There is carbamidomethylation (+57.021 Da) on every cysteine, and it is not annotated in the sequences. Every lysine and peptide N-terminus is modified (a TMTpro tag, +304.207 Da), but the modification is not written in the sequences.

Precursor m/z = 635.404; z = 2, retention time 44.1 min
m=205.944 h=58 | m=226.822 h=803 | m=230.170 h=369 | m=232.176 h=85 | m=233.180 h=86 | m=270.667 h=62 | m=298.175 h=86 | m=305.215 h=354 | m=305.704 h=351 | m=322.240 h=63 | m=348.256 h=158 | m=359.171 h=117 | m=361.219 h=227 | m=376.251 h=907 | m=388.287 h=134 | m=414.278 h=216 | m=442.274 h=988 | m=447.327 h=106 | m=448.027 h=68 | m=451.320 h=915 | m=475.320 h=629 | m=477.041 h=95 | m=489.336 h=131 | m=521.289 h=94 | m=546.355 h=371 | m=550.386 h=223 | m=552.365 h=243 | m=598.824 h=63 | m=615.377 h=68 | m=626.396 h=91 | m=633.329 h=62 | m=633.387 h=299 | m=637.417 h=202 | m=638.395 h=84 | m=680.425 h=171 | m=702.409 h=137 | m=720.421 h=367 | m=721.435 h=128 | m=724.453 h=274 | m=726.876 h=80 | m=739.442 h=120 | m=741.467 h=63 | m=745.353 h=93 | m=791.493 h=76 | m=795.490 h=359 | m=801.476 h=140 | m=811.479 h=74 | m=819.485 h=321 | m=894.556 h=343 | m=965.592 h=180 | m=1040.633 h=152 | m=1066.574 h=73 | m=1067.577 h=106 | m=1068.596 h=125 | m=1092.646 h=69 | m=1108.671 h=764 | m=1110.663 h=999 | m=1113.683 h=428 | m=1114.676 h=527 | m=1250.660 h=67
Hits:
* AVASSVK, probability 99%
Modifications: only the fixed ones
Calculated mass: 1268.7949 Da
Matched intensity: 42%
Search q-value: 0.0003
Protein match: 4-hydroxy-tetrahydrodipicolinate synthase (dapA, Q6MRM9)
Ion assignments: intact tag (305.215), a1 (348.256), b1 (376.251), a2 (447.327), y1 (451.320), b2 (475.320), b3 (546.355), y2 (550.386), b4-18 (615.377), p-18^2 (626.396), b4 (633.387), y3 (637.417), b5-18 (702.409), b5 (720.421), y4 (724.453), a6 (791.493), y5 (795.490), b6-18 (801.476), b6 (819.485), y6 (894.556)

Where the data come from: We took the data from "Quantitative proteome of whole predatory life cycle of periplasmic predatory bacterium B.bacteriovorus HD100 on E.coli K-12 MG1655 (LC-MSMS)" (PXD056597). The sample was obtained from Bdellovibrio bacteriovorus HD100. Sample details: strain: HD100 and K-12 MG1655; material: cell pellet; genotype: wild type; medium: Ca/HEPES buffer. The digestion used trypsin. The instrument was Orbitrap Fusion Lumos.